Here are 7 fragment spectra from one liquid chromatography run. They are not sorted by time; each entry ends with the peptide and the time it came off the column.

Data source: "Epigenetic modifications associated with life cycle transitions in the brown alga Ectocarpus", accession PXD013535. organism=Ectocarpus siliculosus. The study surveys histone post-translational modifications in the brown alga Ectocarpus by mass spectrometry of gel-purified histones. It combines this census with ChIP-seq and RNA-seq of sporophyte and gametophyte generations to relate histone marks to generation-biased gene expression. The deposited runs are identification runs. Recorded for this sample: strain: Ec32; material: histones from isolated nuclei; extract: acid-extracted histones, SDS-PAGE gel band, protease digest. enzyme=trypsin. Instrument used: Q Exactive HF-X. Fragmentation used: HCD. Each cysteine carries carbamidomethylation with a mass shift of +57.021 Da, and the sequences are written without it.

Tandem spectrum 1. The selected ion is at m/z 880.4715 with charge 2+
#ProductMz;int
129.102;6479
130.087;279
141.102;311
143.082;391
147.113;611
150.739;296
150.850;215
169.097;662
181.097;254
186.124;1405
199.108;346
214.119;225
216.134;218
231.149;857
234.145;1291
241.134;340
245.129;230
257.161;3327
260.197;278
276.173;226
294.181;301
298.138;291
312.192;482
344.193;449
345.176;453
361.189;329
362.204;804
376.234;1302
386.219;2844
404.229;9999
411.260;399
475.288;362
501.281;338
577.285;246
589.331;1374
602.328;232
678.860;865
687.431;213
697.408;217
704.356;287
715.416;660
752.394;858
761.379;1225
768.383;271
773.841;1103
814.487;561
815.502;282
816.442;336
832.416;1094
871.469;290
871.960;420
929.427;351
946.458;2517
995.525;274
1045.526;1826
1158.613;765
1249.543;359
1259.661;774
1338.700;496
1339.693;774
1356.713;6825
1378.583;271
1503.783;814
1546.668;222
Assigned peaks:
147.113 → y1
234.145 → y2
362.204 → y3
475.288 → y4
589.331 → y5
704.356 → y6
761.379 → y7
832.416 → y8
946.458 → y9
1045.526 → y10
1158.613 → y11
1259.661 → y12
1356.713 → y13
678.860 → y13 2+
1503.783 → y14
752.394 → y14 2+
816.442 → y15 2+
257.161 → b3
404.229 → b4
501.281 → b5
602.328 → b6
715.416 → b7
814.487 → b8
129.102 → y1-H2O
130.087 → y1-NH3
216.134 → y2-H2O
344.193 → y3-H2O
345.176 → y3-NH3
929.427 → y9-NH3
1338.700 → y13-H2O
1339.693 → y13-NH3
386.219 → b4-H2O
697.408 → b7-H2O
376.234 → a4
871.469 → precursor-H2O 2+
871.960 → precursor-NH3 2+
181.097 → int. PT-H2O
186.124 → int. GK
199.108 → int. PT
214.119 → int. VN
245.129 → int. FP
276.173 → int. KF
294.181 → int. PTL-H2O
312.192 → int. PTL
411.260 → int. PTLV
Likeliest peptide: AGKFPTLVNAGDNLQSK - confident
Retention time: 49.3 min

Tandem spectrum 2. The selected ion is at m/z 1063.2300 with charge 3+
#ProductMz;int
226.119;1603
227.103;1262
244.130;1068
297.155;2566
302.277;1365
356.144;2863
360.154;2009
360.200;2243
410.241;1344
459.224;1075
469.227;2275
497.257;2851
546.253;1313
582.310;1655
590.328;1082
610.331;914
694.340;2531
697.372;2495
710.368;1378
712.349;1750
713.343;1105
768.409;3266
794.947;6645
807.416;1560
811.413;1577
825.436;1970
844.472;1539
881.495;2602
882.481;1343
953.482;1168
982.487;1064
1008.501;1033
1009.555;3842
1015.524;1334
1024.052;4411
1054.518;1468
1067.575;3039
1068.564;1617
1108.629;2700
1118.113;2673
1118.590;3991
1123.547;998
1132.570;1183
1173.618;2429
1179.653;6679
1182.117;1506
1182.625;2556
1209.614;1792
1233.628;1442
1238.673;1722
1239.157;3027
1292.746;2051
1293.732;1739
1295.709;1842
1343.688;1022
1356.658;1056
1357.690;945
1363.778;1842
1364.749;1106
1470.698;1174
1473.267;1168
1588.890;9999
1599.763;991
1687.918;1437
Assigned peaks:
360.200 → y3
497.257 → y4
610.331 → y5
697.372 → y6
768.409 → y7
881.495 → y8
1009.555 → y9
1108.629 → y10
1179.653 → y11
590.328 → y11 2+
1292.746 → y12
1363.778 → y13
1588.890 → y15
794.947 → y15 2+
844.472 → y16 2+
1024.052 → y19 2+
1067.575 → y20 2+
1118.113 → y21 2+
1182.117 → y22 2+
1238.673 → y23 2+
244.130 → b3
712.349 → b7
825.436 → b8
953.482 → b9
1599.763 → b15
1173.618 → y22-NH3 2+
226.119 → b3-H2O
694.340 → b7-H2O
807.416 → b8-H2O
1123.547 → b11-H2O
227.103 → int. PE
297.155 → int. PQA
356.144 → int. PEE
360.154 → int. PFD
410.241 → int. PQAI
459.224 → int. PFDV
469.227 → int. PEEL
582.310 → int. PEELL
710.368 → int. PEELLQ
1182.625 → y22 2+ iso1
Likeliest peptide: AATPEELLQTSPFDVPQAIAVQLASLHGQR - confident
Retention time: 101.9 min

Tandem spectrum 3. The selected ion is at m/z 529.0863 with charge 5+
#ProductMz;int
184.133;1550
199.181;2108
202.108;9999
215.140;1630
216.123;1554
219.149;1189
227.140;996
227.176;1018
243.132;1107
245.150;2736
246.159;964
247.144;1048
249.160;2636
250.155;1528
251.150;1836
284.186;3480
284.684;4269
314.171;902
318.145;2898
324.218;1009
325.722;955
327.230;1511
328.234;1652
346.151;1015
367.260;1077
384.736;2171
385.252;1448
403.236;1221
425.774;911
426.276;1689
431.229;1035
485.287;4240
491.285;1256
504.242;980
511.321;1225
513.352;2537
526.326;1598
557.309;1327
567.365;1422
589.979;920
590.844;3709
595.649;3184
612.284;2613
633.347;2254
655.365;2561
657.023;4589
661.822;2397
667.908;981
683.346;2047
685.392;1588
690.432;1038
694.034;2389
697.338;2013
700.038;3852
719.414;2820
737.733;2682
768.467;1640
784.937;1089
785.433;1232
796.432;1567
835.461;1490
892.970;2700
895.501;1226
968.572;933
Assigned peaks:
385.252 → y3
513.352 → y4
590.844 → y10 2+
655.365 → y11 2+
719.414 → y12 2+
784.937 → y13 2+
835.461 → y14 2+
557.309 → y14 3+
892.970 → y15 2+
595.649 → y15 3+
633.347 → y16 3+
657.023 → y17 3+
700.038 → y18 3+
737.733 → y19 3+
318.145 → b3
431.229 → b4
403.236 → a4
314.171 → int. LEA
785.433 → y13 2+ iso1
Likeliest peptide: GPYLLEALDTMKEPTRPTDKPLR - confident
Retention time: 62.4 min

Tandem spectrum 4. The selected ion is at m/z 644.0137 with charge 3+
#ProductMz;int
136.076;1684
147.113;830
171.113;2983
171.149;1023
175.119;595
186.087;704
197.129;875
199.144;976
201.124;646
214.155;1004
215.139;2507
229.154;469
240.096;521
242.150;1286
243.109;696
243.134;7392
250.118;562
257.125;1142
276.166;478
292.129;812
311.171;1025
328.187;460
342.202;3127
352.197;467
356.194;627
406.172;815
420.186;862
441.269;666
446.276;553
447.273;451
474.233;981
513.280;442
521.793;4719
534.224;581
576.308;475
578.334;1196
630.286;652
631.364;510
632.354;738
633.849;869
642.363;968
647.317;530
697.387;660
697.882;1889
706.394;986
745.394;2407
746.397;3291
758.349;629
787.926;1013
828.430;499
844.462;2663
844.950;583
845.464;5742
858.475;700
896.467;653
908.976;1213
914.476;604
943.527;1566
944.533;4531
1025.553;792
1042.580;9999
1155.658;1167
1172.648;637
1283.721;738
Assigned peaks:
147.113 → y1
576.308 → y5
1042.580 → y9
521.793 → y9 2+
1155.658 → y10
578.334 → y10 2+
1283.721 → y11
642.363 → y11 2+
706.394 → y12 2+
787.926 → y13 2+
844.950 → y14 2+
908.976 → y16 2+
171.113 → b2
242.150 → b3
356.194 → b4
647.317 → b6
201.124 → y2-NH3
1025.553 → y9-NH3
513.280 → y9-NH3 2+
633.849 → y11-NH3 2+
697.882 → y12-NH3 2+
630.286 → b6-NH3
758.349 → b7-NH3
214.155 → a3
186.087 → int. AN
197.129 → int. PV
243.109 → int. GAN
257.125 → int. QQ
292.129 → int. YQ
311.171 → int. PVN
406.172 → int. NYQ
420.186 → int. YQQ
136.076 → imm Y
Likeliest peptide: LGANYQQIPVNRPFNAK - confident
Retention time: 50.2 min

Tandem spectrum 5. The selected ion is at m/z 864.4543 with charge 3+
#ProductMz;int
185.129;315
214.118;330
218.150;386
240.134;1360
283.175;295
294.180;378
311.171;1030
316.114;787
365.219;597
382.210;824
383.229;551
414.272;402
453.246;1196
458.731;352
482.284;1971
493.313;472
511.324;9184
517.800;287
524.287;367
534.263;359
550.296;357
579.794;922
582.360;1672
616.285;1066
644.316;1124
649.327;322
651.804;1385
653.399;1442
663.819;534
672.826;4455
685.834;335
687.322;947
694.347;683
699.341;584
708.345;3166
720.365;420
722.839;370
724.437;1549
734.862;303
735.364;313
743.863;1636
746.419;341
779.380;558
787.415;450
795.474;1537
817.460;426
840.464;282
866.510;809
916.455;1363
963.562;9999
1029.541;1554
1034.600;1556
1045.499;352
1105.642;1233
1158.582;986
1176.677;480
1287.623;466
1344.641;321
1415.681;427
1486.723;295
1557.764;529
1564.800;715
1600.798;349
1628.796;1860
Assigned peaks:
218.150 → y2
414.272 → y4
511.324 → y5
582.360 → y6
653.399 → y7
724.437 → y8
795.474 → y9
866.510 → y10
963.562 → y11
482.284 → y11 2+
1034.600 → y12
517.800 → y12 2+
1105.642 → y13
1176.677 → y14
185.129 → b2
787.415 → b7
916.455 → b8
458.731 → b8 2+
1029.541 → b9
1158.582 → b10
579.794 → b10 2+
1287.623 → b11
644.316 → b11 2+
1344.641 → b12
672.826 → b12 2+
1415.681 → b13
708.345 → b13 2+
1486.723 → b14
743.863 → b14 2+
1557.764 → b15
779.380 → b15 2+
1628.796 → b16
663.819 → b12-H2O 2+
699.341 → b13-H2O 2+
734.862 → b14-H2O 2+
1564.800 → b16-CH4SO
1600.798 → a16
214.118 → int. AAA
240.134 → int. AAP
294.180 → int. PPV
311.171 → int. AAAP
316.114 → int. GEE
365.219 → int. APPV
382.210 → int. PAAAA
453.246 → int. PAAAAA
735.364 → b14-H2O 2+ iso1
Likeliest peptide: IAIM[Oxidation]RGEEIEEGAAAAPAAAAAPPVAK - confident
Retention time: 55.1 min

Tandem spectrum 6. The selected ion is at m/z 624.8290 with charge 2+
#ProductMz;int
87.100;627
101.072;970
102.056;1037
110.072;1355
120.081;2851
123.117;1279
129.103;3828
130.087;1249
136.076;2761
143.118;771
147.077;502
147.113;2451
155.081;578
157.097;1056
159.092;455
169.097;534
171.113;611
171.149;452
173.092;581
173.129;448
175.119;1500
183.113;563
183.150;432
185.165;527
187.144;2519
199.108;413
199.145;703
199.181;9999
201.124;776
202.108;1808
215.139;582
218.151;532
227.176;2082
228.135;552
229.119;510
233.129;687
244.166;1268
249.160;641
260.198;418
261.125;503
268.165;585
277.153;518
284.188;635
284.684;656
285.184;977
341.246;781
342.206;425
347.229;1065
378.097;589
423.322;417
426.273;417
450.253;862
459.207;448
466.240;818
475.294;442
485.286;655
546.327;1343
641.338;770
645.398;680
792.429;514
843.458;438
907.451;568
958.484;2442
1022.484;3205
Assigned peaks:
147.113 → y1
260.198 → y2
347.229 → y3
475.294 → y4
546.327 → y5
645.398 → y6
792.429 → y7
907.451 → y8
1022.484 → y9
227.176 → b2
342.206 → b3
129.103 → y1-H2O
130.087 → y1-NH3
843.458 → y8-CH4SO
958.484 → y9-CH4SO
199.181 → a2
378.097 → int. DDM[Oxidation]
101.072 → imm Q
Likeliest peptide: LIDDM[Oxidation]VAQSLK - confident
Retention time: 51.5 min

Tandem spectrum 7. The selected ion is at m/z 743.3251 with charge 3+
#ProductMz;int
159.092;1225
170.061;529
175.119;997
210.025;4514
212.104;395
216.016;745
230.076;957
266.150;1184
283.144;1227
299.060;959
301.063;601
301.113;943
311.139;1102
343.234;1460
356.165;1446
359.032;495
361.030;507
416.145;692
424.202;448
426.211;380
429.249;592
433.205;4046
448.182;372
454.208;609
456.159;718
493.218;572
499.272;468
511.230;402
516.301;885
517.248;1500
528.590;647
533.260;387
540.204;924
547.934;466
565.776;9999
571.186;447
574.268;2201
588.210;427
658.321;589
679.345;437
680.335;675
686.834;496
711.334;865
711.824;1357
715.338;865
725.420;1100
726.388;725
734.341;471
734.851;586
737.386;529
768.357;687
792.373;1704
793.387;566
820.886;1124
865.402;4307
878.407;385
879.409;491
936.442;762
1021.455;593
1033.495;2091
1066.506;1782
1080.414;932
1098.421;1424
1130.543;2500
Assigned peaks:
175.119 → y1
517.248 → y7
574.268 → y8
711.334 → y9
356.165 → y9 2+
768.357 → y10
865.402 → y11
433.205 → y11 2+
936.442 → y12
1033.495 → y13
1130.543 → y14
565.776 → y14 2+
658.321 → y17 2+
686.834 → y18 2+
715.338 → y19 2+
792.373 → y21 2+
820.886 → y22 2+
878.407 → y23 2+
1021.455 → y27 2+
588.210 → b6
1098.421 → b14
1080.414 → b14-H2O
212.104 → int. GPG
230.076 → int. GGD
266.150 → int. APP
159.092 → imm W
Likeliest peptide: WGGGDDGPGGGGGAPPAPGHGGGGGGGR - confident
Retention time: 32.1 min